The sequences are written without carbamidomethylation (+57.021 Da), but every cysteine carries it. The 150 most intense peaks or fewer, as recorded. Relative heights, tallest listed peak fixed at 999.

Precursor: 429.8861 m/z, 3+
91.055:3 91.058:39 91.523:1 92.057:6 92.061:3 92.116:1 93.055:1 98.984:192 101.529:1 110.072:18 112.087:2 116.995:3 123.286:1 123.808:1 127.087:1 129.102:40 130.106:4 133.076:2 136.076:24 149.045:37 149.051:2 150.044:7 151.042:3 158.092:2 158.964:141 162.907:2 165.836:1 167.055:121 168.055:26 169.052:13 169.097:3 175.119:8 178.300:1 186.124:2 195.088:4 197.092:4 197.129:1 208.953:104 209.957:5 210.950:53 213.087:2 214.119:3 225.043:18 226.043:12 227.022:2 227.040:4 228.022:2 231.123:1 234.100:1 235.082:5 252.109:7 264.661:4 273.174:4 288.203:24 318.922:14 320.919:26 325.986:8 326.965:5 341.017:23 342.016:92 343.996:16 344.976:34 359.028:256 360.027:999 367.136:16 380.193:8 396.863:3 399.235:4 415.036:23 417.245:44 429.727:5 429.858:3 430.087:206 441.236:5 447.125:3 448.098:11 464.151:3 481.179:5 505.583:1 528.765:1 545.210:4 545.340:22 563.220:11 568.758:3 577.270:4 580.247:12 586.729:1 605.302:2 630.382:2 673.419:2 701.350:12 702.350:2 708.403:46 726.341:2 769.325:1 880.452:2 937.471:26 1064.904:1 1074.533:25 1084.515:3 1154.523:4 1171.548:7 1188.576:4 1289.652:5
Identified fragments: y1 (175.119), y2 (288.203), y3 (417.245), y4 (545.340), y4++ (273.174), y5 (708.403), y7 (880.452), y8 (937.471), y9 (1074.533), y10 (1188.576), y10+++ (396.863), b2 (214.119), b6 (580.247), y1-NH3 (158.092), y3-H2O (399.235), y4-NH3++ (264.661), y9-H2O++ (528.765), y10-NH3 (1171.548), b2-NH3 (197.092), b6-NH3 (563.220), a2 (186.124), H immonium (110.072), R-NH3 immonium (112.087), Y immonium (136.076)
Best hit: VNHGGDYKEIR (confidence 90%)
Molecular formula: C55H86N18O18
Theoretical neutral mass: 1286.6367 Da
Intensity explained: 10%
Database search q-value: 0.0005
Species: Candidatus Nitrosocaldus
Measured neutral mass: 1286.636 Da
Residues the ladder does not order: G5-D6

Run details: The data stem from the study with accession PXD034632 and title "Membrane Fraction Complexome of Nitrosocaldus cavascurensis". Sample origin: Candidatus Nitrosocaldus cavascurensis. Recorded for this sample: material: cell membrane fraction; medium: freshwater medium with 1 mM ammonium chloride and 1 mM pyruvate; setting: bioreactor batch culture at 68 °C, pH 7.0; extract: n-dodecyl-beta-D-maltoside solubilized membrane proteins, blue-native PAGE gel bands. Digest: trypsin. Spectrometer: Q Exactive HF. Processing: isotope clusters collapsed and converted to charge 1; other peaks left as measured.